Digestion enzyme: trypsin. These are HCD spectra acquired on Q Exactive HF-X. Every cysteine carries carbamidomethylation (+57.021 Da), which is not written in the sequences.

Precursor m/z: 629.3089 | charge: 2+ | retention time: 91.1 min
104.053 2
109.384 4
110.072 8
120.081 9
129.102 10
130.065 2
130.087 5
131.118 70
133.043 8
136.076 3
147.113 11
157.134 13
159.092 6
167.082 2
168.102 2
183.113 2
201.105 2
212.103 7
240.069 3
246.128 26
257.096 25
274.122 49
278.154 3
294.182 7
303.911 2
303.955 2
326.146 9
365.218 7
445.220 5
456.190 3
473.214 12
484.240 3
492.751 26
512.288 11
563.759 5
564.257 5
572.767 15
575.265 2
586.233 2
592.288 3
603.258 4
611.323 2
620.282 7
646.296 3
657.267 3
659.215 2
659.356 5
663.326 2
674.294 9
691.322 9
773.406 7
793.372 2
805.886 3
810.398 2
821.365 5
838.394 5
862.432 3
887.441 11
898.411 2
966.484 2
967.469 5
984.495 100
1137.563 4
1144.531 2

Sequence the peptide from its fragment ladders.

Precursor at m/z 629.3089 and 2+, hence neutral mass 1256.603 Da.

Starting from water plus a proton (19.018), the y series reads from the C-terminus:
y1 147.113: +128.095 = K
y2 294.182: +147.069 = F
y3 365.218: +71.036 = A
y4 512.288: +147.070 = F
y5 659.356: +147.068 = F
y6 773.406: +114.050 = N
y7 887.441: +114.035 = N
y8 984.495: +97.054 = P
y9 1144.531: +160.036 = C(+57.02)
Spacing between the final y ion and MH+: 113.08 = L/I

Peptide match ICPNNFFAFK; calc. mass 1256.601 Da. These steps cannot tell L from I.

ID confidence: high, 99%
What each peak is: Imm-F at 120.081, y1-18 at 129.102, y1-17 at 130.087, Imm-C(cam) at 133.043, y1 at 147.113, int(PN) at 212.103, a2 at 246.128, b2 at 274.122, y2 at 294.182, int(PNN) at 326.146, y3 at 365.218, int(PNNF) at 473.214, y8-17^2+ at 484.240, y8^2+ at 492.751, y4 at 512.288, y9-17^2+ at 564.257, y9^2+ at 572.767, int(PNNFF) at 620.282, y5 at 659.356, int(PNNFFA) at 691.322, y6 at 773.406, y7 at 887.441, y8-17 at 967.469, y8 at 984.495, y9 at 1144.531